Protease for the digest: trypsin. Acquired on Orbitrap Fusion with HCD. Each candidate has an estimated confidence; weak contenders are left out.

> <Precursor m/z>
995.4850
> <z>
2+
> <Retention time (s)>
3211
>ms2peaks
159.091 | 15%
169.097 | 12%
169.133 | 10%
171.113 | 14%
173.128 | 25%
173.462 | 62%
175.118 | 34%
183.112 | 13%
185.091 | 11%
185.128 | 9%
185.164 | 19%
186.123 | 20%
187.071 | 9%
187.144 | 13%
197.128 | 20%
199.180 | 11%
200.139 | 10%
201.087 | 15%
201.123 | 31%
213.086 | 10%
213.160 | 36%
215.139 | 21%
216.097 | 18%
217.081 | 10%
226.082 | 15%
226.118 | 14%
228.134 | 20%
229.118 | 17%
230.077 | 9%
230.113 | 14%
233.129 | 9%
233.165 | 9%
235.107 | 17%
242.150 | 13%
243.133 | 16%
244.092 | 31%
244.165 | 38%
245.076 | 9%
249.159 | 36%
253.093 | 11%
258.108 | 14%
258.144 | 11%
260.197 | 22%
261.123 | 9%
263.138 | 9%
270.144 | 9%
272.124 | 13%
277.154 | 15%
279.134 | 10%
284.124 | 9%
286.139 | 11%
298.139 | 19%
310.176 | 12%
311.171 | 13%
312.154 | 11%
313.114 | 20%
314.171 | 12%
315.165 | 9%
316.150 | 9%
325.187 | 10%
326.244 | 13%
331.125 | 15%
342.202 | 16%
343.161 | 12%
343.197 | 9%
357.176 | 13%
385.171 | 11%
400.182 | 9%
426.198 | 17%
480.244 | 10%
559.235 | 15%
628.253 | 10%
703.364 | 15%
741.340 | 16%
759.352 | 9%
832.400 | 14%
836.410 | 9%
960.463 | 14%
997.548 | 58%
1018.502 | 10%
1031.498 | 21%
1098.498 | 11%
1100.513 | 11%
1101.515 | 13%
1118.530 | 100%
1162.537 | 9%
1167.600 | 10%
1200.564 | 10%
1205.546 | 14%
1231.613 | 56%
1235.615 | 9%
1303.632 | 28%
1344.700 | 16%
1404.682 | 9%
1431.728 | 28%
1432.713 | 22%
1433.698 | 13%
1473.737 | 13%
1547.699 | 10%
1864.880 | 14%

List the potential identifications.
DSINESLISAQENAEEIK, 98%

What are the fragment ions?
mz,ion
260.197,y2
298.139,b3-H2O
313.114,internal NES-H2O
315.165,internal SIN
316.150,b3
331.125,internal NES
357.176,internal INE
559.235,b5
628.253,b6-H2O
703.364,y6
741.340,b7-H2O
759.352,b7
832.400,y7
960.463,y8
1031.498,y9
1100.513,y10-H2O
1101.515,y10-H2O isotope
1118.530,y10
1231.613,y11
1344.700,y12
1431.728,y13

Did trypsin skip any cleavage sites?
None present.

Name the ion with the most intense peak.
m/z 1118.530 is y10: the last 10 residues (SAQENAEEIK), charge 1+.

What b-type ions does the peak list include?
b3, b5 and b7.